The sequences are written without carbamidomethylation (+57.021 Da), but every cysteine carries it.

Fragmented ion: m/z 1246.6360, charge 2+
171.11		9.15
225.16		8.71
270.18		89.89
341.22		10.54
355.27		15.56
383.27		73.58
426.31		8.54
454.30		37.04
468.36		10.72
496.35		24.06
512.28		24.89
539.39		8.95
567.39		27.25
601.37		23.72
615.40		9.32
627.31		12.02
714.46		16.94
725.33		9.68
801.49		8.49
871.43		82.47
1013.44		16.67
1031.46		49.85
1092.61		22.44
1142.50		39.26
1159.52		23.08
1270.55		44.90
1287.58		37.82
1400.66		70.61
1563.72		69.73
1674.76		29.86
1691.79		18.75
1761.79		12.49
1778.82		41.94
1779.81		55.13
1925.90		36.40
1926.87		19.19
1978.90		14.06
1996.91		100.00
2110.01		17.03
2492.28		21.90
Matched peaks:
270.18: b3
871.43: y7
383.27: b4
1400.66: y11
1563.72: y12
1031.46: y8
1270.55: y10-NH3
1778.82: y14
1142.50: y9-NH3
1287.58: y10
1925.90: y15
1674.76: y13-NH3
567.39: b6
512.28: y4
496.35: b5
1159.52: y9
1092.61: b10
2492.28: parent
1691.79: y13
714.46: b7
355.27: a4
1978.90: y16-H2O
1761.79: y14-NH3
627.31: y5
725.33: internal PFDEHV
171.11: b2
539.39: a6
801.49: b8
Possible sequences:
#1 GLVLIAFSQYLQQCPFDEHVK (99%)
Chemical formula: C115H174N28O32S; Theoretical neutral mass: 2491.2570 Da; Precursor error: +0.2 ppm; Intensity explained: 75%; Backbone bonds with an ion: 15 of 20; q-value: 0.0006; Protein: Albumin (ALB, P02769); Residues: 45-65; Observed mass: 2491.257 Da; Stretches of unproven order: G1-L2, P15-F16, E18-K21

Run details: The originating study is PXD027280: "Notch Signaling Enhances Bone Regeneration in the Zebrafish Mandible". The sample is from Danio rerio. Recorded for this sample: material: regenerating mandible tissue. Proteins were subjected to digestion with trypsin. Data were collected on Q Exactive HF. Fragment m/z values are singly charged equivalents where a charge could be assigned, and as recorded otherwise.